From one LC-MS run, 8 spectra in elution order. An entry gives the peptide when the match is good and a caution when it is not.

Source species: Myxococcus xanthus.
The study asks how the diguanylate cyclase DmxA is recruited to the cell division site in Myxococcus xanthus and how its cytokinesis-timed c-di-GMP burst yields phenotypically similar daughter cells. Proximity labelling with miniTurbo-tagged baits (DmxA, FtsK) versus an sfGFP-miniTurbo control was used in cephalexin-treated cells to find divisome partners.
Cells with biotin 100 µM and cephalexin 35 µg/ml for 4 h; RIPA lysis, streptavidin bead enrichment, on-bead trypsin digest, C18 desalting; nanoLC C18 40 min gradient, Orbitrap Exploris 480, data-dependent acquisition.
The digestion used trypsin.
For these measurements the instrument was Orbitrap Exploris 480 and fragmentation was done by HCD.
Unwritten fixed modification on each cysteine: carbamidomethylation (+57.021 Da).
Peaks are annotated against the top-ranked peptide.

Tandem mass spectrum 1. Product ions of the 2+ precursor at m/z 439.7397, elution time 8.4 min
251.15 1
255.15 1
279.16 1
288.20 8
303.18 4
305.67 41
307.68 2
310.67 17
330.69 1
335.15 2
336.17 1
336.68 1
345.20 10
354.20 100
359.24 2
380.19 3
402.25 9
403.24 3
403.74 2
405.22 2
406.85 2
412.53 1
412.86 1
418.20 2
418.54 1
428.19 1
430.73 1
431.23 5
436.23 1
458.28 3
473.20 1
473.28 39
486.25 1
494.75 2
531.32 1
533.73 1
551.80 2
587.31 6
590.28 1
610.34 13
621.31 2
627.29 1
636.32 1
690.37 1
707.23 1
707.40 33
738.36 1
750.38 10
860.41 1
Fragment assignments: {"458.28": "y4+", "587.31": "y5+ +E", "750.38": "y6+ +Y", "255.15": "y2-NH3+", "590.28": "b5-NH3+", "430.73": "prec-H2O++", "431.23": "prec-NH3++"}
Candidates:
- KYESVPR | 0.90
Looks chimeric with: AVPHAVGAR, 2+, precursor 439.25. Ions: y3+ 303.18, y4+ 402.25, b4+ 405.22, y5+ 473.28, y6+ 610.34, y7+ 707.40

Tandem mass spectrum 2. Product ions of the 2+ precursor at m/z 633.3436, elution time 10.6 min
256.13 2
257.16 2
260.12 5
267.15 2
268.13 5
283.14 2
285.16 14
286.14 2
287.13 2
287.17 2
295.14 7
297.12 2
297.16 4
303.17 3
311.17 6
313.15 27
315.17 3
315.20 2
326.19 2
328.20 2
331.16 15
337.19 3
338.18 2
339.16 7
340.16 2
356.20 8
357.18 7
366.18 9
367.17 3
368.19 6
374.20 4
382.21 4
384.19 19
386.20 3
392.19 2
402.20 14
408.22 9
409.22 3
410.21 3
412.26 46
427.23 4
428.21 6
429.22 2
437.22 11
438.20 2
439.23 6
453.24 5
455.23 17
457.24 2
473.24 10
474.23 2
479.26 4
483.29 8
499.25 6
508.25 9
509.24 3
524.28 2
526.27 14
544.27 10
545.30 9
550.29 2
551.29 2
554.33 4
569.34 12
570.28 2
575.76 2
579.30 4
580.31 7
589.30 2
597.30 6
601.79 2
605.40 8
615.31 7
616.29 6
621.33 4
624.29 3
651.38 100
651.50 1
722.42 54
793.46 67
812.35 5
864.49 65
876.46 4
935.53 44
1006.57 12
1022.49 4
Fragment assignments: {"338.18": "y2+ +YR", "439.23": "y3+ +T", "793.46": "y6+ +LQI", "864.49": "y7+ +A", "473.24": "b4+", "384.19": "b3-H2O+", "455.23": "b4-H2O+", "374.20": "a3+"}
Candidates:
- MNRALQITYR | 0.80

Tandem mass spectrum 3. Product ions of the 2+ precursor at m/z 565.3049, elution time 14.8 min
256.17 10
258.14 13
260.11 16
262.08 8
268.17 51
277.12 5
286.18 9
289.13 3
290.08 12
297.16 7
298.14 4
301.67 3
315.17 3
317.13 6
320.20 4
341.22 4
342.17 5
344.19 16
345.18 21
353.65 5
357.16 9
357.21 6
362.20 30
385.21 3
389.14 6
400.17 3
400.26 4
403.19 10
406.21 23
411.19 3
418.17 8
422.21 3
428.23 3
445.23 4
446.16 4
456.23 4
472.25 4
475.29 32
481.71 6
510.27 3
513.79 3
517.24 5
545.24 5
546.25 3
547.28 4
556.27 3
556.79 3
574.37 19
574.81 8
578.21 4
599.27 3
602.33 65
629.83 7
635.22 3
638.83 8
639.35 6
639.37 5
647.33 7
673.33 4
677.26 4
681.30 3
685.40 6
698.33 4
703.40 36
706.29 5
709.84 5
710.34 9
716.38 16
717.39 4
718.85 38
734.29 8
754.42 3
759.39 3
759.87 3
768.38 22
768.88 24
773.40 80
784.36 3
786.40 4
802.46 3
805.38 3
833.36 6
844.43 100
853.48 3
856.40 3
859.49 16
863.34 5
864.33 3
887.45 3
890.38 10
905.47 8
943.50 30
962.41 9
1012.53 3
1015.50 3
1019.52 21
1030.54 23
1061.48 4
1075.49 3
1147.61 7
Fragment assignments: {"406.21": "y3+ +CVK", "602.33": "y5+ +PV", "301.67": "y5++", "716.38": "y6+ +N", "773.40": "y7+ +G", "844.43": "y8+ +A", "943.50": "y9+ +V", "472.25": "y9++", "1030.54": "y10+ +S", "286.18": "b3+ +VSV", "357.21": "b4+ +A", "1012.53": "y10-H2O+", "268.17": "b3-H2O+", "510.27": "b6-H2O+", "556.79": "prec-NH3++", "258.14": "int. SVA", "315.17": "int. SVAG", "357.16": "int. PVC", "456.23": "int. PVCV"}
Candidates:
- VSVAGNPVCVK | 0.99
Looks chimeric with: GVVCEKCGVEVIQSK, 3+, precursor 564.62. Ions: b3+ 256.17, y3+ 362.20, y4+ 475.29, b5+ 545.24, y6+ 703.40, y7+ 802.46, b7+ 833.36, y8+ 859.49, b8+ 890.38, y9+ 1019.52, y10+ 1147.61

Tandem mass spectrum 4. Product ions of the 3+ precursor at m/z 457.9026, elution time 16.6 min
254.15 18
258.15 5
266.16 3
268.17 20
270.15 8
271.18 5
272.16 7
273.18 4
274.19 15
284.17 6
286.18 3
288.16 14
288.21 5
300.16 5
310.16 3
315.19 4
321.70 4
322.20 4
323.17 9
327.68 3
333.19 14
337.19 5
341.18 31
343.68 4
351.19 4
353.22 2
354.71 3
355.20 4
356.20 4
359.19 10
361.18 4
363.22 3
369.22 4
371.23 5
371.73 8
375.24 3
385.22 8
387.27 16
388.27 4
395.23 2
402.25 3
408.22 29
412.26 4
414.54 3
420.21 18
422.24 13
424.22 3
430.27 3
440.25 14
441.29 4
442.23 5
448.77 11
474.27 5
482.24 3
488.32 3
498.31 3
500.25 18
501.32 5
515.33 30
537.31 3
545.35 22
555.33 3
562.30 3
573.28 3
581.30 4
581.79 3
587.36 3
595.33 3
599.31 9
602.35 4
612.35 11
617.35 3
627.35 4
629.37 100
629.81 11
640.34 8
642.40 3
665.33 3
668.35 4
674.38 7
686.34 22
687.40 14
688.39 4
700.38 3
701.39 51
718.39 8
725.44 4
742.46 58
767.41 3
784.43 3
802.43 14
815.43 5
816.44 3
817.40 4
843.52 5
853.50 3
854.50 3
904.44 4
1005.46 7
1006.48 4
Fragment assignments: {"284.17": "y2+ +HK", "385.22": "y3+ +T", "500.25": "y4+ +D", "599.31": "y5+ +V", "300.16": "y5++", "343.68": "y6++ +S", "817.40": "y7+ +M", "1005.46": "y9+ +TS", "629.81": "y12++ +PGV", "420.21": "y12+++", "268.17": "b3+ +LPG", "686.34": "b7+", "266.16": "y2-H2O+", "482.24": "y4-H2O+", "581.30": "y5-H2O+", "537.31": "b6-H2O+", "668.35": "b7-H2O+"}
Candidates:
- LPGVTSMSVDTHK | 0.90
Looks chimeric with: ATINQLVR, 2+, precursor 457.77. Ions: y2+ 274.19, y3+ 387.27, y4+ 515.33, y5+ 629.37, y6+ 742.46

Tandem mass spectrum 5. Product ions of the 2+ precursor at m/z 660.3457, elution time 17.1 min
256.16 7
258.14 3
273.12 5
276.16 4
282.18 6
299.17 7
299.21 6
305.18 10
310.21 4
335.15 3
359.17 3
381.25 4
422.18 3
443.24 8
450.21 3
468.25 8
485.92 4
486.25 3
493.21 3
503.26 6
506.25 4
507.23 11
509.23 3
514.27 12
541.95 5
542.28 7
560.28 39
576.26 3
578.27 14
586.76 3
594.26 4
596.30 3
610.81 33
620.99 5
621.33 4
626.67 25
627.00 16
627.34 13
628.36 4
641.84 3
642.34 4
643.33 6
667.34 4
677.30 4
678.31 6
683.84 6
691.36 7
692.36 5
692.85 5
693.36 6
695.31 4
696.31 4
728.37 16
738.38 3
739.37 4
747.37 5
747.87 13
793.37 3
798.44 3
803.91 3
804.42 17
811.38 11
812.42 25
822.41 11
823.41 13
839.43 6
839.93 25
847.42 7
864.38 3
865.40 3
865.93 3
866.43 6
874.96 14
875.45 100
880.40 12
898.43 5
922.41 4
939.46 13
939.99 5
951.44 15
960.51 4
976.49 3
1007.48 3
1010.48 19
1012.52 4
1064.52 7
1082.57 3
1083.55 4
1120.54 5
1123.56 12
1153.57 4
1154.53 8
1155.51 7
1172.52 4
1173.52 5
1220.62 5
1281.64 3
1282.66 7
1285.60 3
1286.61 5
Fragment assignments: {"276.16": "y2+ +EK", "506.25": "y4+ +TE", "811.38": "y7+ +GTF", "1010.48": "y9+ +AQ", "1123.56": "y10+ +L", "1220.62": "y11+ +P", "610.81": "y11++", "310.21": "b3+ +VPL", "381.25": "b4+ +A", "258.14": "y2-H2O+", "793.37": "y7-H2O+", "922.41": "y8-NH3+"}
Candidates:
- VPLAQGTFTEEK | 0.90
Looks chimeric with: VKAAIQAGRDDLAAQYASK, 3+, precursor 659.36. Ions: b3+ 299.21, y3+ 305.18, y4+ 468.25, y5+ 596.30, y6+ 667.34, y7+ 738.38

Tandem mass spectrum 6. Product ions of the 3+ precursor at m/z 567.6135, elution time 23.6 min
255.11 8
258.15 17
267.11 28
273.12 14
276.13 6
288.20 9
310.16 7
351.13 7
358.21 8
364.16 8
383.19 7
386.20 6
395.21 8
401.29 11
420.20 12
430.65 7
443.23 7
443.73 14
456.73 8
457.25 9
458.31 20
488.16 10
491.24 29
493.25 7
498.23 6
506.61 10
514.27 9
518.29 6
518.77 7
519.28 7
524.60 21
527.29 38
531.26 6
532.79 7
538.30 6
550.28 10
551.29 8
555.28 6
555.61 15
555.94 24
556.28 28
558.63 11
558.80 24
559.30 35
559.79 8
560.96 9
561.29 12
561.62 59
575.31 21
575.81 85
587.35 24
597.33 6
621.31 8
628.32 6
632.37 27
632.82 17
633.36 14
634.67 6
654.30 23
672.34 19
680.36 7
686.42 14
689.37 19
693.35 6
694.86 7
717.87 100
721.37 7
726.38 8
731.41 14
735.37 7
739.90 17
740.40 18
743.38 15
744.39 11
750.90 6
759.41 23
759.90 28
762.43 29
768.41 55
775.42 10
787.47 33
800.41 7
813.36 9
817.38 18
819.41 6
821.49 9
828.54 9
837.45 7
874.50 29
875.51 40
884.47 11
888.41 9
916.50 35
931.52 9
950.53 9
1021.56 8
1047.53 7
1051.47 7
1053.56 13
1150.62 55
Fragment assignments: {"420.20": "y3+ +MNR", "491.24": "y4+ +A", "654.30": "y5+ +Y", "817.38": "y6+ +Y", "888.41": "y7+ +A", "1051.47": "y8+ +Y", "743.38": "y12++", "551.29": "b5+", "884.47": "b8+ +VYA", "1047.53": "b9+ +Y", "561.62": "prec-H2O+++"}
Candidates:
- TNVVHVYAYYAMNR | 0.90
Looks chimeric with: YGTNLPHETVEAVLR, 3+, precursor 566.96. Ions: y2+ 288.20, y4+ 458.31, y5+ 587.35, y6+ 686.42, y7+ 787.47

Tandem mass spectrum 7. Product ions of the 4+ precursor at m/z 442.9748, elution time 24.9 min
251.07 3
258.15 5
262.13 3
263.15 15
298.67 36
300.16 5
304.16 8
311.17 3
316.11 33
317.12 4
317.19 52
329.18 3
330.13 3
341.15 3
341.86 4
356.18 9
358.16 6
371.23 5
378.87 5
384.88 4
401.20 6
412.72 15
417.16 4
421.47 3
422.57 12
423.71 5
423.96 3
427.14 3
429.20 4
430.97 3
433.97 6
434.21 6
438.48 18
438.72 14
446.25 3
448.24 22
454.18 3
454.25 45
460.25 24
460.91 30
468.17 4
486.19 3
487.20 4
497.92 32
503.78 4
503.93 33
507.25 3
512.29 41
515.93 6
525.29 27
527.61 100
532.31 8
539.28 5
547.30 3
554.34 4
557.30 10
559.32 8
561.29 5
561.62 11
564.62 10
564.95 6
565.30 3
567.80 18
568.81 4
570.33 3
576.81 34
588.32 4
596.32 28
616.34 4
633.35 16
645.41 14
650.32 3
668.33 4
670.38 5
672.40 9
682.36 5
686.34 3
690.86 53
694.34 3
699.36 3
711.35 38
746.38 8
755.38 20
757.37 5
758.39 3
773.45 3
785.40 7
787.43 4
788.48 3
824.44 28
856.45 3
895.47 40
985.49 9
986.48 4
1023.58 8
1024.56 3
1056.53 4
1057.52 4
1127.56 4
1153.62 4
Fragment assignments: {"317.19": "y3+ +AAR", "454.25": "y4+ +H", "525.29": "y5+ +A", "263.15": "y5++", "596.32": "y6+ +A", "298.67": "y6++", "711.35": "y7+ +D", "356.18": "y7++", "824.44": "y8+ +L", "412.72": "y8++", "895.47": "y9+ +A", "448.24": "y9++", "1023.58": "y10+ +K", "512.29": "y10++", "341.86": "y10+++", "576.81": "y11++ +E", "384.88": "y11+++", "633.35": "y12++ +I", "422.57": "y12+++", "690.86": "y13++ +D", "460.91": "y13+++", "755.38": "y14++ +E", "503.93": "y14+++", "527.61": "y15+++ +A", "561.29": "y16+++ +T", "503.78": "y10-NH3++", "567.80": "y11-H2O++", "682.36": "y13-NH3++", "746.38": "y14-H2O++", "486.19": "b5-H2O+", "429.20": "b8-NH3++", "438.48": "prec-H2O++++", "438.72": "prec-NH3++++", "258.15": "int. EK", "300.16": "int. ALD", "311.17": "int. EKA-H2O", "316.11": "int. AED", "329.18": "int. EKA", "358.16": "int. EDI", "371.23": "int. IEK", "417.16": "int. TAED", "487.20": "int. EDIE"}
Candidates:
- STAEDIEKALDAAHAAR | 0.99

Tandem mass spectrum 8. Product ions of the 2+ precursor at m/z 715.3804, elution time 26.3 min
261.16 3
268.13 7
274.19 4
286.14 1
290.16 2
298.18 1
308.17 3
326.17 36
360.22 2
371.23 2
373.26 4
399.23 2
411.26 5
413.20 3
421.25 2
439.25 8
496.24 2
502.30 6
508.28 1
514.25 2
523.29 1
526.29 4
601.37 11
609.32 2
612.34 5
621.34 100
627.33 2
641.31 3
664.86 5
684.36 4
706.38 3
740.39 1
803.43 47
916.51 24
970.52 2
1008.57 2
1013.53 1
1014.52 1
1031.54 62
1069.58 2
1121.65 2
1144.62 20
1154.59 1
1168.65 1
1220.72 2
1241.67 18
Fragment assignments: {"274.19": "y2+ +VR", "373.26": "y3+ +V", "502.30": "y4+ +E", "601.37": "y5+ +V", "803.43": "y7+ +SD", "916.51": "y8+ +L", "1031.54": "y9+ +D", "1144.62": "y10+ +L", "1241.67": "y11+ +P", "621.34": "y11++", "664.86": "y12++ +S", "286.14": "b3+ +TSP", "399.23": "b4+ +L", "514.25": "b5+ +D", "627.33": "b6+ +L", "1013.53": "y9-H2O+", "612.34": "y11-H2O++", "268.13": "b3-H2O+", "496.24": "b5-H2O+", "609.32": "b6-H2O+", "371.23": "a4+", "706.38": "prec-H2O++", "298.18": "int. SPL", "326.17": "int. PLD", "413.20": "int. SPLD", "439.25": "int. PLDL", "526.29": "int. PLDLS", "641.31": "int. PLDLSD"}
Candidates:
- TSPLDLSDVEVVR | 0.99